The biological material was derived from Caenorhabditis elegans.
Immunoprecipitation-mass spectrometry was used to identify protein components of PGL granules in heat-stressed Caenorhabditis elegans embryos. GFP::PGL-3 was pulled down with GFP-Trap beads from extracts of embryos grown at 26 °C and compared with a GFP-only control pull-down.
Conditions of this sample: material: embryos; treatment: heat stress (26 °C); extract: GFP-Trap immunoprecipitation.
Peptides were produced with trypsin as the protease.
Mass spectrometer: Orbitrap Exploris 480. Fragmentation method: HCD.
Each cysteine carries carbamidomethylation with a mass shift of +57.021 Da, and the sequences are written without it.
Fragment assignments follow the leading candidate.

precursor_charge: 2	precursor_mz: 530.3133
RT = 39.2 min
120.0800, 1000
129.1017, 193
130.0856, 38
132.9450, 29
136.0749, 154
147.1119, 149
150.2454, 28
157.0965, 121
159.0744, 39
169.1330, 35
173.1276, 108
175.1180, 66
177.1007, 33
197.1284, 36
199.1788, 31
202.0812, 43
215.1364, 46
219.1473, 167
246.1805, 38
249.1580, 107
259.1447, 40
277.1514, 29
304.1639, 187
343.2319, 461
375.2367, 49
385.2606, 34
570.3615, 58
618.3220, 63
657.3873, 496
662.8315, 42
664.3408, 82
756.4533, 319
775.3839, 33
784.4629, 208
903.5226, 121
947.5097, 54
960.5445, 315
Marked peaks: 120.08 imm F | 129.10 a2 | 130.09 y1-NH3 | 147.11 y1 | 157.10 b2 | 169.13 internal PV-CO | 197.13 internal PV | 202.08 internal SN | 246.18 y2 | 304.16 b3 | 343.23 y3 | 570.36 y5 | 657.39 y6 | 756.45 y7 | 903.52 y8 | 960.54 y9
Assignment: VGFVSNIPVK (confident)
PTMs: none; Chemical formula: C50H82N12O13; Matched intensity: 71%; Cleavages seen: 8 of 9; Precursor neutral mass: 1058.612 Da; Order taken from the database: N6-I7